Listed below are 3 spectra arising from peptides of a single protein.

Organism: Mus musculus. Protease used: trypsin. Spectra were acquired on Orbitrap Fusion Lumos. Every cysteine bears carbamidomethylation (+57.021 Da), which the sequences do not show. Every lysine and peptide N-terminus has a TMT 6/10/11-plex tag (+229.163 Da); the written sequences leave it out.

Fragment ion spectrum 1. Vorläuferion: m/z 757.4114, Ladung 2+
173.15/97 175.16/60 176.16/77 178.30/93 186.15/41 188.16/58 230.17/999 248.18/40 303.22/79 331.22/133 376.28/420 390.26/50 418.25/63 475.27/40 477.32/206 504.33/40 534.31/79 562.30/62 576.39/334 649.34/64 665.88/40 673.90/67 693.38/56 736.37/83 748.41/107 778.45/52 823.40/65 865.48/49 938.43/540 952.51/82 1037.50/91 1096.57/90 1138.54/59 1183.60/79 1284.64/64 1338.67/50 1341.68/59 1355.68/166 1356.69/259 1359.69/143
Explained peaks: y1 = 376.28 | y2 = 477.32 | y3 = 576.39 | y5 = 778.45 | y6 = 865.48 | y7 = 952.51 | y9 = 1096.57 | y10 = 1183.60 | b1 = 331.22 | b2 = 418.25 | b3 = 475.27 | b4 = 562.30 | b5 = 649.34 | b6 = 736.37 | b7 = 823.40 | b8 = 938.43 | b9 = 1037.50 | b10 = 1138.54 | a1 = 303.22 | a2 = 390.26 | a4 = 534.31 | p-H2O^2 = 748.41 | tag ion = 230.17
Peptide candidates:
  TSGSSSSDVTK | 99%

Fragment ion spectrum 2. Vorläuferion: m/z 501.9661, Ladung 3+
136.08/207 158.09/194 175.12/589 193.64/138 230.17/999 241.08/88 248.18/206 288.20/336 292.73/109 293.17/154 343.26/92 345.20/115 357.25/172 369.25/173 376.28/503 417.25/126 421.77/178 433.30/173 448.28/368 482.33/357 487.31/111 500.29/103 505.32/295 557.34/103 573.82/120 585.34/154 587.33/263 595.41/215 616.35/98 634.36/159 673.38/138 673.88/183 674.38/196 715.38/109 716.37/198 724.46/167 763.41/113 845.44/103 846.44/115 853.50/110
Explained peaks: y1 = 376.28 | y2 = 505.32 | y3 = 634.36 | y4 = 763.41 | b1^2 = 193.64 | b6^2 = 500.29 | y2-H2O = 487.31 | y3-H2O = 616.35 | b2-NH3 = 482.33 | b3-NH3 = 595.41 | b4-NH3 = 724.46 | b5-NH3 = 853.50 | tag ion = 230.17
Peptide candidates:
  RLLEEEEK | 99%

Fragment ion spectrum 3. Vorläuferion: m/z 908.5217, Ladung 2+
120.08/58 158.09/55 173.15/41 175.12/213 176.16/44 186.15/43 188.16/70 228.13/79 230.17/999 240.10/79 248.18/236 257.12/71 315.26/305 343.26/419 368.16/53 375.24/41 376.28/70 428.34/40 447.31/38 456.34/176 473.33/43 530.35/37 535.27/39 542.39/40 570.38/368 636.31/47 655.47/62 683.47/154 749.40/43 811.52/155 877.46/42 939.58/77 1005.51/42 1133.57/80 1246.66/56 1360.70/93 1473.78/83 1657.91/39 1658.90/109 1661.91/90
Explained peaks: y1 = 175.12 | y3 = 375.24 | y4 = 535.27 | y5 = 636.31 | y6 = 749.40 | y7 = 877.46 | y8 = 1005.51 | y9 = 1133.57 | y10 = 1246.66 | y11 = 1360.70 | y12 = 1473.78 | b1 = 343.26 | b2 = 456.34 | b3 = 570.38 | b4 = 683.47 | b5 = 811.52 | b6 = 939.58 | y1-NH3 = 158.09 | a1 = 315.26 | a2 = 428.34 | a3 = 542.39 | a4 = 655.47 | LN internal = 228.13 | QQ internal = 257.12 | tag ion = 230.17
Peptide candidates:
  LLNIQQQLTCSLR | 99%

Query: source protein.
Cytospin-B (Specc1, Q5SXY1).

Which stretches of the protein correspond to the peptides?
TSGSSSSDVTK (310-320), LLNIQQQLTCSLR (483-495), RLLEEEEK (752-759).

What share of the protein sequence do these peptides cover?
Covered: 32 of 1067 residues = 3%.